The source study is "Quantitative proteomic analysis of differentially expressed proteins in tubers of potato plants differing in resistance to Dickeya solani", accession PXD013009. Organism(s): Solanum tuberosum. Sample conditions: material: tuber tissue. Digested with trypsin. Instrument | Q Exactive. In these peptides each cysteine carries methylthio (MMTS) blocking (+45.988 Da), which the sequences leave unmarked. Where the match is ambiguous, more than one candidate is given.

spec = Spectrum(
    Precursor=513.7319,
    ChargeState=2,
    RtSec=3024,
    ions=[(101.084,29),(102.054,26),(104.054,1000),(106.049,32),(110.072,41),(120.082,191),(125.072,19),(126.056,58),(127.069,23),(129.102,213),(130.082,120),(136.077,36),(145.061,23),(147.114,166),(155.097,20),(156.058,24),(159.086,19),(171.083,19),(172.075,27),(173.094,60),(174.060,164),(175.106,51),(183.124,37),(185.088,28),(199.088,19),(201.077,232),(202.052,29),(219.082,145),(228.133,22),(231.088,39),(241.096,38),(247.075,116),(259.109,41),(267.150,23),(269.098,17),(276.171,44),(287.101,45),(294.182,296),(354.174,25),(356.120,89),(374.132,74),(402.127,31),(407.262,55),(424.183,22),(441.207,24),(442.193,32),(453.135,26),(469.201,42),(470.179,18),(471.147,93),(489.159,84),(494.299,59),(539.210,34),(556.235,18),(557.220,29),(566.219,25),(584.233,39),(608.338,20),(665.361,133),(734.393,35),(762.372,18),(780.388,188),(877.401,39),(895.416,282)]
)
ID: MDDGNSIFK - 99%
Formula: C43H67N11O16S; Monoisotopic mass: 1025.4488 Da; Mass error: +0.4 ppm; Explained intensity: 62%; Cleavages seen: 8 of 8; Protein match: Copper ion binding protein (LOC102598917, M1CCE5); Location: 86-94; Protein's organism: Solanum tuberosum; Residues whose order the peaks leave open: none
Identified fragments:
imm. M: 104.054
imm. F: 120.082
y1-H2O: 129.102
y1: 147.114
a2: 219.082
b2: 247.075
y2-H2O: 276.171
DGN internal: 287.101
y2: 294.182
DGNS internal: 374.132
DDGN internal: 402.127
y3: 407.262
y4: 494.299
y5: 608.338
y6: 665.361
y7-H2O: 762.372
y7: 780.388
y8-H2O: 877.401
y8: 895.416